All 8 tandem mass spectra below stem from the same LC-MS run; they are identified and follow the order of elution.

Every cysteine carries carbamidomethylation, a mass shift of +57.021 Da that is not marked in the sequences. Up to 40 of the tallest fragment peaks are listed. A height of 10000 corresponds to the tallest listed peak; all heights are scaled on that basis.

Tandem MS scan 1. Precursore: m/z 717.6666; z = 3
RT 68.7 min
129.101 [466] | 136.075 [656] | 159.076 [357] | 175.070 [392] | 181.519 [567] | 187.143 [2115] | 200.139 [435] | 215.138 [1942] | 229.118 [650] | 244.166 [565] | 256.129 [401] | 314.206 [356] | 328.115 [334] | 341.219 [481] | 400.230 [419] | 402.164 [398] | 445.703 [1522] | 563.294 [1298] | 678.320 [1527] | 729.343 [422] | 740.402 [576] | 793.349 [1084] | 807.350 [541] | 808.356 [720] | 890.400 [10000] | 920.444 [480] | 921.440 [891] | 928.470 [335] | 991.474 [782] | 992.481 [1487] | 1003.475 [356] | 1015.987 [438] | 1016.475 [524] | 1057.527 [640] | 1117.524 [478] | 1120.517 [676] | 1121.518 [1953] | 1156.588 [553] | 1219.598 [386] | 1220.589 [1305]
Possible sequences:
1. SSVDASSISAENIPDDYAGPR	fairly high, 90%
Chemical formula: C89H139N25O37; Monoisotopic mass: 2149.9764 Da; Precursor mass error: +0.7 ppm; Share of listed intensity explained: 50%; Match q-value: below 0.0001; Protein match: Serine/threonine-protein phosphatase (TGME49_251850, S8GAA8); Location: 192-212
Peak identities:
129.101 [466] = ? | 136.075 [656] = Imm-Y | 159.076 [357] = int(AS) | 175.070 [392] = b(2) | 181.519 [567] = ? | 187.143 [2115] = ? | 200.139 [435] = ? | 215.138 [1942] = ? | 229.118 [650] = ? | 244.166 [565] = ? | 256.129 [401] = b(3)-H2O | 314.206 [356] = ? | 328.115 [334] = int(PDD) | 341.219 [481] = ? | 400.230 [419] = y(4) | 402.164 [398] = int(SAEN) | 445.703 [1522] = y(8)^2 | 563.294 [1298] = y(5) | 678.320 [1527] = y(6) | 729.343 [422] = b(8)-H2O | 740.402 [576] = ? | 793.349 [1084] = y(7) | 807.350 [541] = ? | 808.356 [720] = ? | 890.400 [10000] = y(8) | 920.444 [480] = ? | 921.440 [891] = ? | 928.470 [335] = ? | 991.474 [782] = ? | 992.481 [1487] = ? | 1003.475 [356] = y(9) | 1015.987 [438] = ? | 1016.475 [524] = ? | 1057.527 [640] = ? | 1117.524 [478] = y(10) | 1120.517 [676] = ? | 1121.518 [1953] = ? | 1156.588 [553] = ? | 1219.598 [386] = ? | 1220.589 [1305] = ?
Probably mixed in: TLVEALDTM[+15.9949]EAPK, charge 2, m/z 717.36; its peaks: b(2) 215.138; y(2) 244.166; b(3) 314.206; y(7) 807.350; y(8) 920.444; y(9) 991.474; y(10) 1120.517

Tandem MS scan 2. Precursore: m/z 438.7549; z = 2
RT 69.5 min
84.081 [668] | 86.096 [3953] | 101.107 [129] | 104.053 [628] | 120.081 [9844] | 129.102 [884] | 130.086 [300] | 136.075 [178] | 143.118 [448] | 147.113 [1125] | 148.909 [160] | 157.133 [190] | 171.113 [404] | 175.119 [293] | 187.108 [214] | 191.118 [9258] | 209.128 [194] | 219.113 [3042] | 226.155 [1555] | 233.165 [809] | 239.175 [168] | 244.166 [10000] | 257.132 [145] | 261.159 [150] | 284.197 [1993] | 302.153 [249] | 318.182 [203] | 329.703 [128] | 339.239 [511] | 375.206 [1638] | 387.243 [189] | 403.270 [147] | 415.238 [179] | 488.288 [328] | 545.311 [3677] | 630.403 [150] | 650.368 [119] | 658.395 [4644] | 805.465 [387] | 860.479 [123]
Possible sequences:
1. AFLGLMPK	high, 99%
Chemical formula: C42H69N9O9S; Monoisotopic mass: 875.4939 Da; Precursor mass error: +1.5 ppm; Share of listed intensity explained: 95%; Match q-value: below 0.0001; Protein match: Phosphatidylserine decarboxylase proenzyme, mitochondrial (TGME49_225550, S8F0R8); Location: 236-243
Peak identities:
84.081 [668] = Imm-K-NH3 | 86.096 [3953] = Imm-L/I | 101.107 [129] = Imm-K | 104.053 [628] = Imm-M | 120.081 [9844] = Imm-F | 129.102 [884] = y(1)-H2O | 130.086 [300] = y(1)-NH3 | 136.075 [178] = ? | 143.118 [448] = int(LG-CO) | 147.113 [1125] = y(1) | 148.909 [160] = ? | 157.133 [190] = ? | 171.113 [404] = int(LG) | 175.119 [293] = ? | 187.108 [214] = ? | 191.118 [9258] = a(2) | 209.128 [194] = ? | 219.113 [3042] = b(2) | 226.155 [1555] = y(2)-H2O | 233.165 [809] = int(FL-CO) | 239.175 [168] = ? | 244.166 [10000] = y(2) | 257.132 [145] = ? | 261.159 [150] = int(FL) | 284.197 [1993] = int(LGL) | 302.153 [249] = int(GLM) | 318.182 [203] = int(FLG) | 329.703 [128] = y(6)^2 | 339.239 [511] = ? | 375.206 [1638] = y(3) | 387.243 [189] = ? | 403.270 [147] = ? | 415.238 [179] = int(LGLM) | 488.288 [328] = y(4) | 545.311 [3677] = y(5) | 630.403 [150] = ? | 650.368 [119] = ? | 658.395 [4644] = y(6) | 805.465 [387] = y(7) | 860.479 [123] = ?

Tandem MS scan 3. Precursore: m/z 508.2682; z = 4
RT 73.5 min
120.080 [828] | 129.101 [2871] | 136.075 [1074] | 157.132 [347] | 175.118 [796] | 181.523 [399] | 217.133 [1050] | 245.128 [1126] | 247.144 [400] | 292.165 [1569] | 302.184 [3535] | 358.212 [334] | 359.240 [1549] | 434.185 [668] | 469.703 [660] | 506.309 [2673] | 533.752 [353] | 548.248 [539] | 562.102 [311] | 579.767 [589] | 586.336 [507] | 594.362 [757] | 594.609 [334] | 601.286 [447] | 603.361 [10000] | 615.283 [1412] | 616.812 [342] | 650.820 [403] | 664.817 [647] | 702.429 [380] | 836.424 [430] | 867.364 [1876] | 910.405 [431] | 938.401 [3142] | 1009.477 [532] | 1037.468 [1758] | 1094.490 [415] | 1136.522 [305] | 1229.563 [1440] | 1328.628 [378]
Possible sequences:
1. YKPPTHDFGDAVVPFIAR	fairly high, 90%
Chemical formula: C96H140N24O25; Monoisotopic mass: 2029.0421 Da; Precursor mass error: +0.8 ppm; Share of listed intensity explained: 64%; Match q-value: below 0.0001; Protein match: Transmembrane protein (TGME49_308970, A0A125YT37); Location: 163-180
Peak identities:
120.080 [828] = Imm-F | 129.101 [2871] = ? | 136.075 [1074] = Imm-Y | 157.132 [347] = ? | 175.118 [796] = y(1) | 181.523 [399] = ? | 217.133 [1050] = int(PF-CO) | 245.128 [1126] = int(PF) | 247.144 [400] = ? | 292.165 [1569] = b(2) | 302.184 [3535] = y(5)^2 | 358.212 [334] = int(PFI) | 359.240 [1549] = y(3) | 434.185 [668] = ? | 469.703 [660] = ? | 506.309 [2673] = y(4) | 533.752 [353] = ? | 548.248 [539] = int(PPTHD) | 562.102 [311] = ? | 579.767 [589] = b(10)^2 | 586.336 [507] = y(5)-NH3 | 594.362 [757] = ? | 594.609 [334] = ? | 601.286 [447] = ? | 603.361 [10000] = y(5) | 615.283 [1412] = b(11)^2 | 616.812 [342] = ? | 650.820 [403] = ? | 664.817 [647] = b(12)^2 | 702.429 [380] = y(6) | 836.424 [430] = ? | 867.364 [1876] = ? | 910.405 [431] = ? | 938.401 [3142] = ? | 1009.477 [532] = ? | 1037.468 [1758] = ? | 1094.490 [415] = ? | 1136.522 [305] = ? | 1229.563 [1440] = b(11) | 1328.628 [378] = b(12)

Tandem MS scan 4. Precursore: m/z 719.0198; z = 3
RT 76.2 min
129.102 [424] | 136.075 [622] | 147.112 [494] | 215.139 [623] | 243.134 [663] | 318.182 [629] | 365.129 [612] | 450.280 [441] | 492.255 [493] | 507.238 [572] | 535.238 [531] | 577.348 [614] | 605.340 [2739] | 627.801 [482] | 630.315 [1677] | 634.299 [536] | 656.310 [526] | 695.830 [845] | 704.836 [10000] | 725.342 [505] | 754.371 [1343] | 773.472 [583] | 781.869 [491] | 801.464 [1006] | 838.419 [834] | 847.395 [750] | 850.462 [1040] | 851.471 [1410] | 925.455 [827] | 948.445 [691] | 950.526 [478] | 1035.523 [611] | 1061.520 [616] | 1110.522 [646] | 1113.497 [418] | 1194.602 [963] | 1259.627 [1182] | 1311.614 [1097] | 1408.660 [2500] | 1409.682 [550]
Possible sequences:
1. IGCGFLVPGGSGGASICDKFR	high, 99%
Chemical formula: C93H147N27O28S2; Monoisotopic mass: 2154.0350 Da; Precursor mass error: +1.2 ppm; Share of listed intensity explained: 57%; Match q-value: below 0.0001; Protein match: Bacterial surface antigen (D15) domain-containing protein (TGME49_205570, A0A125YGM2); Location: 440-460
Peak identities:
129.102 [424] = ? | 136.075 [622] = ? | 147.112 [494] = ? | 215.139 [623] = ? | 243.134 [663] = ? | 318.182 [629] = int(GFL) | 365.129 [612] = int(CGF) | 450.280 [441] = y(3) | 492.255 [493] = ? | 507.238 [572] = a(5) | 535.238 [531] = b(5) | 577.348 [614] = ? | 605.340 [2739] = ? | 627.801 [482] = y(12)^2 | 630.315 [1677] = b(6)-H2O | 634.299 [536] = ? | 656.310 [526] = y(13)^2 | 695.830 [845] = y(14)-H2O^2 | 704.836 [10000] = y(14)^2 | 725.342 [505] = y(5) | 754.371 [1343] = y(15)^2 | 773.472 [583] = ? | 781.869 [491] = ? | 801.464 [1006] = ? | 838.419 [834] = y(6) | 847.395 [750] = ? | 850.462 [1040] = ? | 851.471 [1410] = ? | 925.455 [827] = y(7) | 948.445 [691] = ? | 950.526 [478] = ? | 1035.523 [611] = ? | 1061.520 [616] = ? | 1110.522 [646] = y(10) | 1113.497 [418] = ? | 1194.602 [963] = ? | 1259.627 [1182] = ? | 1311.614 [1097] = y(13) | 1408.660 [2500] = y(14) | 1409.682 [550] = ?
Probably mixed in: RATYIPVSM[+15.9949]YLSTDPTLTHEYEAAK, charge 4, m/z 719.11; its peaks: y(1) 147.112; b(4) 492.255; b(5) 605.340; b(7) 801.464; y(7) 847.395; y(8) 948.445; b(9) 1035.523; y(9) 1061.520; y(11) 1259.627

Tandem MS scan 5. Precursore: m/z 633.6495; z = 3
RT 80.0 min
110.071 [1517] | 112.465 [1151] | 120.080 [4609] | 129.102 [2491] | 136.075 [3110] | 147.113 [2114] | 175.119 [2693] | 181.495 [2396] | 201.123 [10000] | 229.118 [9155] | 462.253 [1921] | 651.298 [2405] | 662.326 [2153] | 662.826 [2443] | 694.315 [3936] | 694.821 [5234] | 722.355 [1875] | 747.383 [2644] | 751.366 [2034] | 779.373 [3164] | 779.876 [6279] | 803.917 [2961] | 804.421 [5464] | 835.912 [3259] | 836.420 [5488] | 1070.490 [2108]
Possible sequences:
1. VELGLSTEDAM[+15.9949]KFWTR	fairly high, 90%
Chemical formula: C84H131N21O27S; Monoisotopic mass: 1897.9244 Da; Precursor mass error: +1.2 ppm; Share of listed intensity explained: 65%; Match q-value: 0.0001; Protein match: Rhoptry neck protein RON3 (RON3, S8EX30); Location: 1468-1483
Peak identities:
110.071 [1517] = ? | 112.465 [1151] = ? | 120.080 [4609] = Imm-F | 129.102 [2491] = ? | 136.075 [3110] = ? | 147.113 [2114] = ? | 175.119 [2693] = y(1) | 181.495 [2396] = ? | 201.123 [10000] = a(2) | 229.118 [9155] = b(2) | 462.253 [1921] = y(3) | 651.298 [2405] = ? | 662.326 [2153] = ? | 662.826 [2443] = ? | 694.315 [3936] = y(11)^2 | 694.821 [5234] = y(11)^2 isotope | 722.355 [1875] = ? | 747.383 [2644] = ? | 751.366 [2034] = ? | 779.373 [3164] = y(13)^2 | 779.876 [6279] = ? | 803.917 [2961] = y(14)-CH4SO^2 | 804.421 [5464] = y(14)-CH4SO^2 isotope | 835.912 [3259] = y(14)^2 | 836.420 [5488] = y(14)^2 isotope | 1070.490 [2108] = y(8)

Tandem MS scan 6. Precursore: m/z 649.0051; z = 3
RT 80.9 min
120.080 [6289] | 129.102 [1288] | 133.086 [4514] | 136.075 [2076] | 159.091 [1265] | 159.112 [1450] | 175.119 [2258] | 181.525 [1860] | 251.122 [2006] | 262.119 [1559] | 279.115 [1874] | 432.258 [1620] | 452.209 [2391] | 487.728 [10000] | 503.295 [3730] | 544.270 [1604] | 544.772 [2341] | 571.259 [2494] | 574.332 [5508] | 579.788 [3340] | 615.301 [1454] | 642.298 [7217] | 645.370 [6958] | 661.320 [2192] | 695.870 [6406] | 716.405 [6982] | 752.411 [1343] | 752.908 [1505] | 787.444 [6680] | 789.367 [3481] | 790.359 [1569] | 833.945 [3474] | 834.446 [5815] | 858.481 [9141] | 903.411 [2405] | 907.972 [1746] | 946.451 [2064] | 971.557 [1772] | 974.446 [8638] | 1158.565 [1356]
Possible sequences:
1. RGGGDGAAFNALAAAAAASVAR	high, 99%
Chemical formula: C81H133N29O27; Monoisotopic mass: 1943.9926 Da; Precursor mass error: +0.5 ppm; Share of listed intensity explained: 69%; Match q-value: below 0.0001; Protein match: Uncharacterized protein (TGME49_275990, S8GTN7); Location: 5-26
Peak identities:
120.080 [6289] = Imm-F | 129.102 [1288] = ? | 133.086 [4514] = ? | 136.075 [2076] = ? | 159.091 [1265] = ? | 159.112 [1450] = ? | 175.119 [2258] = y(1) | 181.525 [1860] = ? | 251.122 [2006] = ? | 262.119 [1559] = int(FN) | 279.115 [1874] = ? | 432.258 [1620] = y(4) | 452.209 [2391] = b(10)^2 | 487.728 [10000] = b(11)^2 | 503.295 [3730] = y(5) | 544.270 [1604] = b(12)^2 | 544.772 [2341] = ? | 571.259 [2494] = b(7) | 574.332 [5508] = y(6) | 579.788 [3340] = b(13)^2 | 615.301 [1454] = b(14)^2 | 642.298 [7217] = b(8) | 645.370 [6958] = y(7) | 661.320 [2192] = ? | 695.870 [6406] = ? | 716.405 [6982] = y(8) | 752.411 [1343] = ? | 752.908 [1505] = ? | 787.444 [6680] = y(9) | 789.367 [3481] = b(9) | 790.359 [1569] = ? | 833.945 [3474] = ? | 834.446 [5815] = ? | 858.481 [9141] = y(10) | 903.411 [2405] = b(10) | 907.972 [1746] = ? | 946.451 [2064] = a(11) | 971.557 [1772] = ? | 974.446 [8638] = b(11) | 1158.565 [1356] = b(13)

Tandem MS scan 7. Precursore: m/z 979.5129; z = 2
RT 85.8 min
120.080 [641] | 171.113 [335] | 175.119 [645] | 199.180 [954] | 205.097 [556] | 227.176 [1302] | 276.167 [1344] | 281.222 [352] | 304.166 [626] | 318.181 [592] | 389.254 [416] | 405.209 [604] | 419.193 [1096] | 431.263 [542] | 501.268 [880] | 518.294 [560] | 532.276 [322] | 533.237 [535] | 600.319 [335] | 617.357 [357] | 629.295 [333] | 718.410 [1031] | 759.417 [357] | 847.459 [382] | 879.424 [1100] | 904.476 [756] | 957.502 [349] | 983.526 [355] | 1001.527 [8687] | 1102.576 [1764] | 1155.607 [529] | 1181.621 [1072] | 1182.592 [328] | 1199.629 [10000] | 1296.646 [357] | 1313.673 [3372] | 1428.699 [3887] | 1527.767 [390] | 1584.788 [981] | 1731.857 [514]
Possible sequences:
1. LLFGVDNPTPGETVIETR	high, 99%
Chemical formula: C87H140N22O29; Monoisotopic mass: 1957.0157 Da; Precursor mass error: -2.3 ppm; Share of listed intensity explained: 91%; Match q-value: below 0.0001
Peak identities:
120.080 [641] = Imm-F | 171.113 [335] = ? | 175.119 [645] = y(1) | 199.180 [954] = a(2) | 205.097 [556] = int(FG) | 227.176 [1302] = b(2) | 276.167 [1344] = y(2) | 281.222 [352] = ? | 304.166 [626] = int(FGV) | 318.181 [592] = int(LFG) | 389.254 [416] = ? | 405.209 [604] = y(3) | 419.193 [1096] = int(FGVD) | 431.263 [542] = b(4) | 501.268 [880] = y(9)^2 | 518.294 [560] = y(4) | 532.276 [322] = ? | 533.237 [535] = ? | 600.319 [335] = y(11)^2 | 617.357 [357] = y(5) | 629.295 [333] = ? | 718.410 [1031] = y(6) | 759.417 [357] = ? | 847.459 [382] = y(7) | 879.424 [1100] = ? | 904.476 [756] = y(8) | 957.502 [349] = b(9) | 983.526 [355] = y(9)-H2O | 1001.527 [8687] = y(9) | 1102.576 [1764] = y(10) | 1155.607 [529] = ? | 1181.621 [1072] = y(11)-H2O | 1182.592 [328] = y(11)-NH3 | 1199.629 [10000] = y(11) | 1296.646 [357] = y(12)-NH3 | 1313.673 [3372] = y(12) | 1428.699 [3887] = y(13) | 1527.767 [390] = y(14) | 1584.788 [981] = y(15) | 1731.857 [514] = y(16)

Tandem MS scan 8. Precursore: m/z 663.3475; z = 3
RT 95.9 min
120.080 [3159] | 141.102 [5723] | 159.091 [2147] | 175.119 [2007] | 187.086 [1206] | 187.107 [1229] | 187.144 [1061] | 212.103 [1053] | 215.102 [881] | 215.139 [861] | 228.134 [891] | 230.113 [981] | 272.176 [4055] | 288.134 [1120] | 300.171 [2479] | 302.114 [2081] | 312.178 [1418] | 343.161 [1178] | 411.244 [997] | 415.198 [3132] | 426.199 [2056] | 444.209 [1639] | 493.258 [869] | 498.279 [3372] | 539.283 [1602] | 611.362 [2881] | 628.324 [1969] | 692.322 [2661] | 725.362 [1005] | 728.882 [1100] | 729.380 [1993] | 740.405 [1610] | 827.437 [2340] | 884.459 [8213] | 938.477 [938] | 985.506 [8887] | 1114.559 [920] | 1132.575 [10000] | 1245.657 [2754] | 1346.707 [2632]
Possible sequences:
1. IWDVQTLFTGSELSVHR	high, 99%
Chemical formula: C90H138N24O27; Monoisotopic mass: 1987.0163 Da; Precursor mass error: +2.2 ppm; Share of listed intensity explained: 82%; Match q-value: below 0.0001; Protein match: Tyrosine kinase-like (TKL) protein (TGME49_301270, A0A125YK18); Location: 2118-2134
Peak identities:
120.080 [3159] = Imm-F | 141.102 [5723] = ? | 159.091 [2147] = Imm-W | 175.119 [2007] = y(1) | 187.086 [1206] = ? | 187.107 [1229] = int(SV) | 187.144 [1061] = int(TL-CO) | 212.103 [1053] = int(QT-H2O) | 215.102 [881] = int(DV) | 215.139 [861] = int(TL) | 228.134 [891] = int(VQ) | 230.113 [981] = int(QT) | 272.176 [4055] = a(2) | 288.134 [1120] = ? | 300.171 [2479] = b(2) | 302.114 [2081] = int(WD) | 312.178 [1418] = y(2) | 343.161 [1178] = int(DVQ) | 411.244 [997] = y(3) | 415.198 [3132] = b(3) | 426.199 [2056] = ? | 444.209 [1639] = int(DVQT) | 493.258 [869] = y(9)^2 | 498.279 [3372] = y(4) | 539.283 [1602] = ? | 611.362 [2881] = y(5) | 628.324 [1969] = ? | 692.322 [2661] = ? | 725.362 [1005] = b(6)-H2O | 728.882 [1100] = y(13)-H2O^2 | 729.380 [1993] = y(13)-NH3^2 | 740.405 [1610] = y(6) | 827.437 [2340] = y(7) | 884.459 [8213] = y(8) | 938.477 [938] = ? | 985.506 [8887] = y(9) | 1114.559 [920] = y(10)-H2O | 1132.575 [10000] = y(10) | 1245.657 [2754] = y(11) | 1346.707 [2632] = y(12)

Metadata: Material from Toxoplasma gondii ME49 was analysed. Proteolytic enzyme: trypsin. MS used: Orbitrap Eclipse.